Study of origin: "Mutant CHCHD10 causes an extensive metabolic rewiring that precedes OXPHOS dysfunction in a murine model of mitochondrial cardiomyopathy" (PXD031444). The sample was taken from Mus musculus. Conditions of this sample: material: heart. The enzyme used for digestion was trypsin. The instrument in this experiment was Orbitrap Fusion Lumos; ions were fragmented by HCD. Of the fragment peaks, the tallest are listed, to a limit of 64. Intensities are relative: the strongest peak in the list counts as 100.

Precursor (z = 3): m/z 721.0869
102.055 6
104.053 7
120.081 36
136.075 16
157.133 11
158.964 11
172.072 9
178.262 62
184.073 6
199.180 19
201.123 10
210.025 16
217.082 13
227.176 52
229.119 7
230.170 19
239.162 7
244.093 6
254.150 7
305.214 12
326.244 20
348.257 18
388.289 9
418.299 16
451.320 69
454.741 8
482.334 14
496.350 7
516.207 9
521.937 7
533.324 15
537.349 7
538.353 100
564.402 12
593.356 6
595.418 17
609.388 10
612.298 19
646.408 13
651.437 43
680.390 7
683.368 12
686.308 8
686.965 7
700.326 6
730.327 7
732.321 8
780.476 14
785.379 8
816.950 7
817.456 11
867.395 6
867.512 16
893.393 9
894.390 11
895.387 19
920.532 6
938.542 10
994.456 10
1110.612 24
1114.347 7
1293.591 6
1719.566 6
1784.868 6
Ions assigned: y1 +K(+304.21) at 451.320, y2 +S at 538.353, y3 +L at 651.437, y4 +E at 780.476, y5 +S at 867.512, y6 +A at 938.542, b2 +IL at 227.176, b3 +V at 326.244, b5 +VG at 482.334, b6 +I at 595.418, b12 at 1110.612, y6-H2O at 920.532, a2 at 199.180, GN internal at 172.072, LS internal at 201.123, SE internal at 217.082, DI internal at 229.119, immonium E at 102.055, tag ion at 305.214
Top candidate: ILVVGIGNSAADIASELSK(+304.21) (confident)
Chemical formula: C89[13C]7H166N22[15N]2O31
Monoisotopic mass: 2160.2326 Da
Error: +2.9 ppm
Share of listed intensity explained: 47%
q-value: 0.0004
From protein: Dimethylaniline monooxygenase [N-oxide-forming] 2 (Fmo2, Q8K2I3)
Position in protein: 187-205
Organism: Mus musculus
Precursor neutral mass: 2160.239 Da